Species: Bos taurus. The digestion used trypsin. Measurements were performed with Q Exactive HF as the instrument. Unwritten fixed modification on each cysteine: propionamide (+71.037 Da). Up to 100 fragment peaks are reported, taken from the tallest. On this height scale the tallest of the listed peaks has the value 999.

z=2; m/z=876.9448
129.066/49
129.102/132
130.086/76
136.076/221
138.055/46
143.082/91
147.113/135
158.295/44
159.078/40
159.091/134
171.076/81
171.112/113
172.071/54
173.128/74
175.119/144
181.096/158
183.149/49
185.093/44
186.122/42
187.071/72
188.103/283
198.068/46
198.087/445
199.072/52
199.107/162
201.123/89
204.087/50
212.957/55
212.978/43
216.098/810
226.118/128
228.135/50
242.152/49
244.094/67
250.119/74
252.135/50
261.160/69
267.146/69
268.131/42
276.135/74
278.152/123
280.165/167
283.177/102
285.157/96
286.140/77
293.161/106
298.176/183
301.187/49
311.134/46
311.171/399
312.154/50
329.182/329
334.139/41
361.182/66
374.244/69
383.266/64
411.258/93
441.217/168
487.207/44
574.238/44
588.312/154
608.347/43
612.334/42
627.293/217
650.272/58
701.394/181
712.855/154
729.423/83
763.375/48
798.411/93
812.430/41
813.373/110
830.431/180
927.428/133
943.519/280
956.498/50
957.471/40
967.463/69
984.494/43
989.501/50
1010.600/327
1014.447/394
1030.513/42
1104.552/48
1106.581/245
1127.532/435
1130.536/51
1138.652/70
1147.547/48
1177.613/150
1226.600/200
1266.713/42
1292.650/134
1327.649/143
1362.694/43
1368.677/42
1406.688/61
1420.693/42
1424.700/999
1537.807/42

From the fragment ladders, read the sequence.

From precursor m/z 876.9448 and charge 2+, the neutral mass comes to 1751.875 Da.

y ladder (C-terminus first), start = water + proton (19.018):
y1 147.113: +128.095 = K
y2 278.152: +131.039 = M
y3 441.217: +163.065 = Y
y4 627.293: +186.076 = W
y5 813.373: +186.080 = W
y7 1014.447: +201.074 = possibly N + S
y8 1127.532: +113.085 = L/I
y9 1226.600: +99.068 = V
y10 1327.649: +101.049 = T
y11 1424.700: +97.051 = P
Step from the last y ion to MH+: 328.18 = unidentified residues

b series read N-terminus first; origin at a proton (1.007):
b2 216.098: +215.091 = possibly N + T, or Q + S
b3 329.182: +113.084 = L/I

The steps fix <gap 215.091>LPTVL<gap 201.074>WWYMK, where a mass stands for residues that they leave open. I and L are not distinguished.

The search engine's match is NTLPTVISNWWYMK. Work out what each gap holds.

- NT: calculated 215.091, observed 215.091
- SN: calculated 201.075, observed 201.074
The peptide's calculated mass is 1751.871 Da.

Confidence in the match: 99%
Interpreted peaks:
y1: 147.113
y2: 278.152
y3: 441.217
y4: 627.293
y5: 813.373
y7: 1014.447
y8: 1127.532
y9: 1226.600
y10: 1327.649
y11: 1424.700
y11^2: 712.855
b2: 216.098
b3: 329.182
y1-18: 129.102
y1-17: 130.086
y11-18: 1406.688
b2-18: 198.087
b2-17: 199.072
b3-18: 311.171
b3-17: 312.154
a2: 188.103
a3: 301.187
int PT-28: 171.112
int TV-28: 173.128
int PT-18: 181.096
int PT: 199.107
int TV: 201.123
int PTV-18: 280.165
int PTV: 298.176
int LPTV: 411.258
int NWW: 487.207
int SNWW: 574.238
int PTVISN: 612.334
int NWWY: 650.272
immonium Y: 136.076
immonium W: 159.091